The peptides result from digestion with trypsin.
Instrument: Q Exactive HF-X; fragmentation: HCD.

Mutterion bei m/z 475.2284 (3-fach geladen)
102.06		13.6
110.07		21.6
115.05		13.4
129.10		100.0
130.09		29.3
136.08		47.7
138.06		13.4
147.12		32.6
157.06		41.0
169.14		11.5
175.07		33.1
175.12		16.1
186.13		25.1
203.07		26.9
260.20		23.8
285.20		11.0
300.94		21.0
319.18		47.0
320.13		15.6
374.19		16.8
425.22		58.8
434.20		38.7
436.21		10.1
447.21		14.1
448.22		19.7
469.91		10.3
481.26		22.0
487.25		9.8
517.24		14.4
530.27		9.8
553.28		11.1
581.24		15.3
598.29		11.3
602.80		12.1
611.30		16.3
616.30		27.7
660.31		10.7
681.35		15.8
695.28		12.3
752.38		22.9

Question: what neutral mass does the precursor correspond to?
The value is 1422.663 Da, the product of (m/z − 1.00728) and 3.

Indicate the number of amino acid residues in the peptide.
It has 13 residues.

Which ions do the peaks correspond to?
m/z 102.06: immonium E
m/z 175.07: a2
m/z 175.12: y1
m/z 203.07: b2
m/z 285.20: internal GKV
m/z 319.18: y3
m/z 434.20: y4
m/z 517.24: y5-CH4SO
m/z 581.24: y5
m/z 598.29: b6-H2O
m/z 602.80: y11-NH3 2+
m/z 616.30: b6
m/z 660.31: y12-NH3 2+

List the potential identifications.
SDGKVEINM(+15.99)DGSR
Assignment confidence: 0.99

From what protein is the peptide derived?
ABC-F family ATP-binding cassette domain-containing protein (RAK27_17765, A0AAW9KBI4, Carnobacterium maltaromaticum), residues 302 to 314.